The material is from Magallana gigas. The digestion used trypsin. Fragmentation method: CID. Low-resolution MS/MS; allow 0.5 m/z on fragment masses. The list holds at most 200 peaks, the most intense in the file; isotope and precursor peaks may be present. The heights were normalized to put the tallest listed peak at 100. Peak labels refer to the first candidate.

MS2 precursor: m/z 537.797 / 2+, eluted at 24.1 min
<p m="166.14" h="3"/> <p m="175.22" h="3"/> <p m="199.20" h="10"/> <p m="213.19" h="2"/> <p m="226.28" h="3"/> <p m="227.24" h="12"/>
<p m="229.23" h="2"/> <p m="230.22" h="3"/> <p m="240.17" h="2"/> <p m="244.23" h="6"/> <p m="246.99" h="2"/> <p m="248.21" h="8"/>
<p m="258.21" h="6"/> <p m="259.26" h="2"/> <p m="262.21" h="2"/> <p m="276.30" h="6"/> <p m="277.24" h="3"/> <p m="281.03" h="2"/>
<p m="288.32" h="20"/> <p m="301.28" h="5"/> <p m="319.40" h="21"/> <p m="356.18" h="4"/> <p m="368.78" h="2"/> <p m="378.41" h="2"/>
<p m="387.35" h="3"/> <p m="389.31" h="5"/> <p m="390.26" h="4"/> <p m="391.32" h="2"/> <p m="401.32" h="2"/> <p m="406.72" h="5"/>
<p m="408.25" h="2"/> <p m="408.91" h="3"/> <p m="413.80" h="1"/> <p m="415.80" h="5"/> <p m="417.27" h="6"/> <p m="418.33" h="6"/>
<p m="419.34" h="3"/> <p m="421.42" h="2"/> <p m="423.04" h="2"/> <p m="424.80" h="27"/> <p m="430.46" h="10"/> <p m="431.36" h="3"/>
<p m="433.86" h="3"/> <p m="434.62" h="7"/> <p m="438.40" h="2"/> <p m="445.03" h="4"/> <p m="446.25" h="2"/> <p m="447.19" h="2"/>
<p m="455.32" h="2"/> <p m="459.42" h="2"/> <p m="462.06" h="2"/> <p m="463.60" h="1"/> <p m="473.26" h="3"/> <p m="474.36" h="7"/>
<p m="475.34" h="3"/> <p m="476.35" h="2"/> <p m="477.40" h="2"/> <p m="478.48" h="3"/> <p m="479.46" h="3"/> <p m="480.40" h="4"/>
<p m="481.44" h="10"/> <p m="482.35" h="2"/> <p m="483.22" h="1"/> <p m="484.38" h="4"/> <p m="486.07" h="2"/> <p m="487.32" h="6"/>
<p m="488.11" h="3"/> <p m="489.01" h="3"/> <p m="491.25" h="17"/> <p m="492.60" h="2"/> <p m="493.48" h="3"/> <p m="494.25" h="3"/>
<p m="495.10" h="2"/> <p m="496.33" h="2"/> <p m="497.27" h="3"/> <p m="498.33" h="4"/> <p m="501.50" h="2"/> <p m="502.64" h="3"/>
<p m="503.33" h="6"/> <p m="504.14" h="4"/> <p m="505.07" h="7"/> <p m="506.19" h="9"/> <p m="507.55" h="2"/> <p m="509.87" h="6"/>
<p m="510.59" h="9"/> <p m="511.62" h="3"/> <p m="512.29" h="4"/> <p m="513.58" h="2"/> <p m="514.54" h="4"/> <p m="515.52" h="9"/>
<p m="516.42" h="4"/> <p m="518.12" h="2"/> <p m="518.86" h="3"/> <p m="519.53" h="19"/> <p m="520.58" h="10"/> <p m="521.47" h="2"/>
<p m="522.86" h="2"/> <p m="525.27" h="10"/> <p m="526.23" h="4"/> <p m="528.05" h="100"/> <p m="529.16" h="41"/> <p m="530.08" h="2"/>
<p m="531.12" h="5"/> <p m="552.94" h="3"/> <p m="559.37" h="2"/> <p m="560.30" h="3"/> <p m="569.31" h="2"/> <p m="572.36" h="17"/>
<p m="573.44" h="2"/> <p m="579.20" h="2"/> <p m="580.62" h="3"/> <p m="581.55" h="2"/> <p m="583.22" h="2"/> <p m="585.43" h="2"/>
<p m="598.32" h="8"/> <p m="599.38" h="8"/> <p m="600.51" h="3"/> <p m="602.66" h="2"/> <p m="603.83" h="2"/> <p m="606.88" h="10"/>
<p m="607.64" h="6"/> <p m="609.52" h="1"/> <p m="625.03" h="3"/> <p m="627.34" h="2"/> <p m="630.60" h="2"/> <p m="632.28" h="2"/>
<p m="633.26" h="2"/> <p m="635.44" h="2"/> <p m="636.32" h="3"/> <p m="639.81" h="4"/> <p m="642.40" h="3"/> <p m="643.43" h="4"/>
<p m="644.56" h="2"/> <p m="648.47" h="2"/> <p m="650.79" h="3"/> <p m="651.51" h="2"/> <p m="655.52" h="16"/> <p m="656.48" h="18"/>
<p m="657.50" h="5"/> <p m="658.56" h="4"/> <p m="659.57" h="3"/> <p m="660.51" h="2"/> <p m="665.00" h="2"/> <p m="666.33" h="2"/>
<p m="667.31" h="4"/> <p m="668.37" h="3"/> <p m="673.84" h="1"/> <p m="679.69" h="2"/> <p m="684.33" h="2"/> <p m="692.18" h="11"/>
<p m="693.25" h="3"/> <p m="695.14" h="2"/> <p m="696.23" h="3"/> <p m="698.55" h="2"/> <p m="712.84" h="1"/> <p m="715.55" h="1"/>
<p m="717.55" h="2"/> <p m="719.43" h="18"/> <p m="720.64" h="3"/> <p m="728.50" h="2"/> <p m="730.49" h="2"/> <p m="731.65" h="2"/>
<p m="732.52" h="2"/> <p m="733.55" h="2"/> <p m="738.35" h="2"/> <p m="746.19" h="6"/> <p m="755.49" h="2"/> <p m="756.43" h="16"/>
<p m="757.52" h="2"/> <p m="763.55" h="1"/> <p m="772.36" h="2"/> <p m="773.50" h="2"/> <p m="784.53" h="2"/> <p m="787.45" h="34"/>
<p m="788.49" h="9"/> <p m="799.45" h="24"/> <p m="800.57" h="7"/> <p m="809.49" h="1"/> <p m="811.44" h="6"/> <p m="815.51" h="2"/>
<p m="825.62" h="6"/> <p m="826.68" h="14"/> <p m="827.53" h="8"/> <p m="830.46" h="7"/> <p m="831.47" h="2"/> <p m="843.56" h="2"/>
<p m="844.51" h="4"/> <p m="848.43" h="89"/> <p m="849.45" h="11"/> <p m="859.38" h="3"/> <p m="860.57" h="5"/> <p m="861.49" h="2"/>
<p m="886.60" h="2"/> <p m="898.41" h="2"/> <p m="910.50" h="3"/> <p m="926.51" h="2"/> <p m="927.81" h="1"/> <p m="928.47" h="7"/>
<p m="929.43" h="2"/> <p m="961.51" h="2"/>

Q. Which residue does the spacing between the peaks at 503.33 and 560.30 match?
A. Observed 56.97, residue mass 57.02, matched to glycine (G).

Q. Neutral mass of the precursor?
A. The neutral mass is 1073.579 Da, from (m/z − 1.00728) × 2.

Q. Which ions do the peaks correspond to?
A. y2 248.21 | y4 418.33 | y6 572.36 | y7 719.43 | y8 848.43 | y8++ 424.80 | y9++ 481.44 | b2 227.24 | b3 356.18 | b4 503.33 | b5 560.30 | b7 756.43 | b9 928.47 | y2-H2O 230.22 | y8-H2O 830.46 | b9-H2O 910.50 | a2 199.20 | a8 799.45 | y4 isotope 419.34 | y6 isotope 573.44 | b7 isotope 757.52 | y8 isotope 849.45 | b9 isotope 929.43

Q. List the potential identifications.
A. IIEM[Oxidation]GPVATK
ID confidence: very strong

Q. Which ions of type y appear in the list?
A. y2, y4, y6, y7, y8 and y9.

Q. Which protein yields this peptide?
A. Ankyrin-2 (CGI_10019530, K1Q086), residues 1285 to 1294; it is shared, with other genes numbering 1.

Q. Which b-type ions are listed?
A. b2, b3, b4, b5, b7 and b9.

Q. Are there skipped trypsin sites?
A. The peptide contains none.